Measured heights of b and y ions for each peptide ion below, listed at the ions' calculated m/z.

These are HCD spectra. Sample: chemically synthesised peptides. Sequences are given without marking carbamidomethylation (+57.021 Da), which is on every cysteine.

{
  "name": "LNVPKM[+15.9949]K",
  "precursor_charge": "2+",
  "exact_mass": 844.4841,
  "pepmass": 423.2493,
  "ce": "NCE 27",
  "mz": [147.113, 228.134, 294.148, 309.686, 327.203, 366.707, 422.243, 519.296, 618.364, 699.386, 732.407],
  "I": [6, 100, 11, 5, 11, 12, 6, 92, 30, 1, 19],
  "annotation": ["y1", "b2", "y2", "y5^2", "b3", "y6^2", "y3", "y4", "y5", "b6", "y6"]
}

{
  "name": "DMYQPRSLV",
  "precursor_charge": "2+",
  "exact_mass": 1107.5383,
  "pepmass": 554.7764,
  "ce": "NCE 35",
  "mz": [118.086, 231.170, 247.075, 410.138, 474.303, 571.356, 699.415, 862.478, 878.383, 991.467],
  "I": [5, 2, 22, 5, 3, 100, 25, 32, 2, 1],
  "annotation": ["y1", "y2", "b2", "b3", "y4", "y5", "y6", "y7", "b7", "b8"]
}

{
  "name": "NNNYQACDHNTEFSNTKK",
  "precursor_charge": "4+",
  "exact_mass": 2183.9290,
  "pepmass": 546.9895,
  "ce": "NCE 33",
  "mz": [147.113, 229.093, 245.653, 275.208, 289.169, 343.136, 362.703, 376.255, 402.535, 477.748, 490.298, 494.221, 506.199, 517.900, 534.770, 577.330, 603.299, 614.941, 634.258, 660.813, 724.399, 740.828, 776.346, 840.376, 853.441, 921.907, 954.489, 1068.532, 1205.591],
  "I": [17, 48, 4, 13, 9, 15, 15, 16, 2, 2, 25, 9, 15, 22, 1, 55, 27, 6, 2, 16, 56, 36, 100, 17, 11, 8, 12, 13, 2],
  "annotation": ["y1", "b2", "y4^2", "y2", "y5^2", "b3", "y6^2", "y3", "y10^3", "y8^2", "y4", "y12^3", "b4", "y13^3", "y9^2", "y5", "y10^2", "y15^3", "b5", "y11^2", "y6", "y12^2", "y13^2", "y14^2", "y7", "y15^2", "y8", "y9", "y10"]
}

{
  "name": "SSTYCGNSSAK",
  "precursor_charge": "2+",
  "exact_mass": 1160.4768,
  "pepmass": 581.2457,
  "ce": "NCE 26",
  "mz": [147.113, 175.071, 218.150, 276.119, 305.182, 362.158, 392.214, 439.182, 443.690, 494.214, 506.257, 537.730, 563.278, 599.213, 723.309, 770.277, 857.309, 886.372, 987.420, 1074.452],
  "I": [7, 11, 3, 6, 6, 6, 5, 5, 21, 31, 3, 4, 46, 1, 100, 2, 1, 61, 30, 2],
  "annotation": ["y1", "b2", "y2", "b3", "y3", "y7^2", "y4", "b4", "y8^2", "y9^2", "y5", "y10^2", "y6", "b5", "y7", "b7", "b8", "y8", "y9", "y10"]
}

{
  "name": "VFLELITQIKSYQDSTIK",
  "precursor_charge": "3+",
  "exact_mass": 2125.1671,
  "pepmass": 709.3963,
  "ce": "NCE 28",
  "mz": [147.113, 247.144, 260.197, 360.228, 448.277, 489.271, 535.280, 563.304, 591.822, 602.355, 655.851, 691.362, 706.375, 715.439, 762.917, 819.459, 854.425, 883.980, 940.522, 1014.057, 1069.552, 1182.636, 1411.743],
  "I": [2, 41, 2, 7, 5, 5, 2, 1, 2, 3, 3, 2, 22, 1, 24, 36, 2, 51, 100, 18, 7, 2, 2],
  "annotation": ["y1", "b2", "y2", "b3", "y4", "b4", "y9^2", "y5", "y10^2", "b5", "y11^2", "y6", "y12^2", "b6", "y13^2", "y14^2", "y7", "y15^2", "y16^2", "y17^2", "y9", "y10", "y12"]
}

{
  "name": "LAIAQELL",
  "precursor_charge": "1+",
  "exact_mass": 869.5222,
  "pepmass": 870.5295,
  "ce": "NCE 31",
  "mz": [132.102, 185.128, 245.186, 298.213, 369.250, 374.229, 497.308, 502.287, 626.351, 739.435],
  "I": [15, 74, 22, 100, 58, 8, 29, 14, 85, 17],
  "annotation": ["y1", "b2", "y2", "b3", "b4", "y3", "b5", "y4", "b6", "b7"]
}

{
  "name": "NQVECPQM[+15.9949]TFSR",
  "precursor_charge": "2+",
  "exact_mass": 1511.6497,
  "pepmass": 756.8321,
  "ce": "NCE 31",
  "mz": [175.119, 243.109, 262.151, 342.177, 409.219, 441.711, 471.220, 510.267, 521.726, 586.247, 631.250, 657.302, 785.361, 882.414, 1042.444, 1171.487, 1270.555],
  "I": [5, 100, 6, 40, 7, 9, 11, 10, 8, 1, 2, 5, 3, 53, 31, 44, 28],
  "annotation": ["y1", "b2", "y2", "b3", "y3", "y7^2", "b4", "y4", "y8^2", "y9^2", "b5", "y5", "y6", "y7", "y8", "y9", "y10"]
}

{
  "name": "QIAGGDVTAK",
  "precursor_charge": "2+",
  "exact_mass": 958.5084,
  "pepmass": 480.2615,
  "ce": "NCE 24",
  "mz": [147.113, 218.150, 242.150, 313.187, 319.198, 359.690, 418.266, 533.293, 590.314, 647.336, 718.373, 831.457],
  "I": [5, 5, 19, 3, 11, 54, 11, 5, 24, 73, 100, 3],
  "annotation": ["y1", "y2", "b2", "b3", "y3", "y8^2", "y4", "y5", "y6", "y7", "y8", "y9"]
}

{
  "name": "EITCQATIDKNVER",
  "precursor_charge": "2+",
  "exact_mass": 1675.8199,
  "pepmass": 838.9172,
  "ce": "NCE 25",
  "mz": [645.368, 667.330, 717.854, 760.395, 974.527, 1045.564],
  "I": [40, 40, 100, 40, 40, 40],
  "annotation": ["y5", "y11^2", "y12^2", "y6", "y8", "y9"]
}